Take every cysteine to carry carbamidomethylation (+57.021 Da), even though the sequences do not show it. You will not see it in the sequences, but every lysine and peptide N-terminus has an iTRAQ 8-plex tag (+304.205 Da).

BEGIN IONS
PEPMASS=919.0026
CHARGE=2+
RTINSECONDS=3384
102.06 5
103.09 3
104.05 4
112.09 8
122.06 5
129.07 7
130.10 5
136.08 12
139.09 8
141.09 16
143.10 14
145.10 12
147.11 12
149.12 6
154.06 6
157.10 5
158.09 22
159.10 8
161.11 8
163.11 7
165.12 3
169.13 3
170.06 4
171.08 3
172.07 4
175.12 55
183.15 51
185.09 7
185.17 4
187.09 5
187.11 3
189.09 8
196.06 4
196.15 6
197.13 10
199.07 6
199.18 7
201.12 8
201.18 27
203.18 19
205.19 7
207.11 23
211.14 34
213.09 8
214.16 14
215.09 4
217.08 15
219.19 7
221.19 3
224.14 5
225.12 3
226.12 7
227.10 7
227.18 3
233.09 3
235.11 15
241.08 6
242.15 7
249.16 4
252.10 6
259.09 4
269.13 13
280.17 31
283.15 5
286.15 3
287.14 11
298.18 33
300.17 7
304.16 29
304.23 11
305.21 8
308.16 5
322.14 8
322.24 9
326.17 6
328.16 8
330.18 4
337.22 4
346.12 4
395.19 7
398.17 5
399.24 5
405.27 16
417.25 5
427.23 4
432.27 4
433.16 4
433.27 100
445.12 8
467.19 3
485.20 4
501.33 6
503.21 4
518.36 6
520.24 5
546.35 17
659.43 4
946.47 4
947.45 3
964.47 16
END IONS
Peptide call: QIIVDPLSFSEER (almost certain)
Molecular formula: C75[13C]7H133N20[15N]O26; Theoretical neutral mass: 1835.9936 Da; Mass error: -1.6 ppm; Explained intensity: 39%; Bonds covered: 7 of 12; Order not fixed by the main ion series: V4-D5, P6-F9, S10-E11
Peak labels: E immonium = 102.06, R-NH3 immonium = 112.09, y1-NH3 = 158.09, y1 = 175.12, internal-PLS-H2O = 280.17, y2-H2O = 286.15, y2-NH3 = 287.14, internal-PLS = 298.18, y2 = 304.16, whole tag = 305.21, internal-SFS = 322.14, internal-DPL = 326.17, a1 = 405.27, b1 = 433.27, y4-NH3 = 503.21, a2 = 518.36, y4 = 520.24, b2 = 546.35, b3 = 659.43, y8-H2O = 946.47, y8-NH3 = 947.45, y8 = 964.47

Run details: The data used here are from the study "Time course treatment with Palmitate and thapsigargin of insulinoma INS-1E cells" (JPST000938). Sample origin: Rattus rattus. Proteolysis: trypsin. Acquisition details: instrument LTQ Orbitrap Velos, fragmentation HCD.